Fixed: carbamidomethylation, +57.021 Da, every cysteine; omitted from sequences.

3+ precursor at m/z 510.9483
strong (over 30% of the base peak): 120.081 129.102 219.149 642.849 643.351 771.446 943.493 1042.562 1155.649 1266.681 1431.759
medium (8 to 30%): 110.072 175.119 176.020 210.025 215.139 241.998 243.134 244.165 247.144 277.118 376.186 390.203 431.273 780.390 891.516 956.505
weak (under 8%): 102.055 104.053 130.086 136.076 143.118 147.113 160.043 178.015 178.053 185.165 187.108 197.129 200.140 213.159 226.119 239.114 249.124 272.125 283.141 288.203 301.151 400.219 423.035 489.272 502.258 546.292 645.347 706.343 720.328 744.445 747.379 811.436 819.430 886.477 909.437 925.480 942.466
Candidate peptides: {"VFELVGDKPDQKR": "99%"}
Elemental formula: C68H111N19O21 | Monoisotopic mass: 1529.8202 Da | Error: +1.9 ppm | Explained intensity: 77% | Bonds covered: 10 of 12 | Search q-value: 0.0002 | Source protein: Domain found in if2b/if5 domain containing protein (ACA1_200190, L8H3B3) | Position in protein: 78-90 | Protein's organism: Acanthamoeba castellanii | Measured neutral mass: 1529.823 Da | Order not shown by the fragments: P9-D10, Q11-K12
Assignments: 643.351 -> y5, 943.493 -> y8, 1042.562 -> y9, 1431.759 -> y12, 120.081 -> immonium F, 1155.649 -> y10, 219.149 -> a2, 642.849 -> y11++, 1266.681 -> y11-H2O, 771.446 -> y6, 247.144 -> b2, 175.119 -> y1, 215.139 -> int EL-CO, 243.134 -> int EL, 277.118 -> int FE, 431.273 -> y3, 376.186 -> b3, 390.203 -> int FEL, 886.477 -> y7, 249.124 -> int FE-CO, 185.165 -> int LV-CO, 925.480 -> y8-H2O, 489.272 -> b4, 102.055 -> immonium E, 272.125 -> int VGD, 213.159 -> int LV, 301.151 -> int GDK, 400.219 -> int VGDK

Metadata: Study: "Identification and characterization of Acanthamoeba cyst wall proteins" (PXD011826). Taxon: Acanthamoeba castellanii str. Neff. Conditions of this sample: strain: Neff; material: purified mature cyst walls. Digestion of the proteins employed trypsin.